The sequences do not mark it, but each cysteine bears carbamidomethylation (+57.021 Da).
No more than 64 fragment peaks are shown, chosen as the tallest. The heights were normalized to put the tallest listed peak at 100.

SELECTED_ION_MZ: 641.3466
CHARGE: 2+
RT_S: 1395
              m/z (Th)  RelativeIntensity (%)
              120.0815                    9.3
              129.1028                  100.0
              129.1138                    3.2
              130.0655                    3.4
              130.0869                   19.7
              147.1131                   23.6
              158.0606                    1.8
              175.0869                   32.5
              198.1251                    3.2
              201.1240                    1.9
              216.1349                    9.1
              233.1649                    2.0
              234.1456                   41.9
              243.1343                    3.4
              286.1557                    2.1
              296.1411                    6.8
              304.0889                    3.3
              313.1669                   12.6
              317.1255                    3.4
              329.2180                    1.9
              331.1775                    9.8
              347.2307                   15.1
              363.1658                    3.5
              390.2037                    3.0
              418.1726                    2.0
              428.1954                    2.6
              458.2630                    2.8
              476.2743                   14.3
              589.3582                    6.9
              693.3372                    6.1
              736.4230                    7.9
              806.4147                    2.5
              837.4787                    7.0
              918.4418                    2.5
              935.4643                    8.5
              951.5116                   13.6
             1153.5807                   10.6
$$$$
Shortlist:
  KW(ox)NTFIELSK (90%)
Modifications: oxidation on W2
Chemical formula: C60H92N14O17
Precursor mass error: +1.7 ppm
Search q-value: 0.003
Protein: Scleritin (I1VRM5)
Location: 57-66
Assigned peaks: 147.1131: y1, 234.1456: y2, 347.2307: y3, 476.2743: y4, 589.3582: y5, 736.4230: y6, 837.4787: y7, 951.5116: y8, 1153.5807: y9, 331.1775: b2, 693.3372: b5, 806.4147: b6, 935.4643: b7, 129.1028: y1-H2O, 130.0869: y1-NH3, 216.1349: y2-H2O, 329.2180: y3-H2O, 458.2630: y4-H2O, 313.1669: b2-H2O, 428.1954: b3-NH3, 918.4418: b7-NH3, 201.1240: int. LS, 243.1343: int. IE, 317.1255: int. W(ox)N, 363.1658: int. NTF, 390.2037: int. FIE, 418.1726: int. W(ox)NT, 120.0815: imm(F)

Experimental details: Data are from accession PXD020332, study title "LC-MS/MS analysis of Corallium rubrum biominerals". In terms of species, the sample is from Corallium rubrum. Sample details: material: axial skeleton; extract: insoluble organic matrix (acetic acid insoluble); setting: aquarium-cultured colonies, 18 °C seawater. The digesting enzyme was trypsin. Analysis was carried out on Q Exactive HF.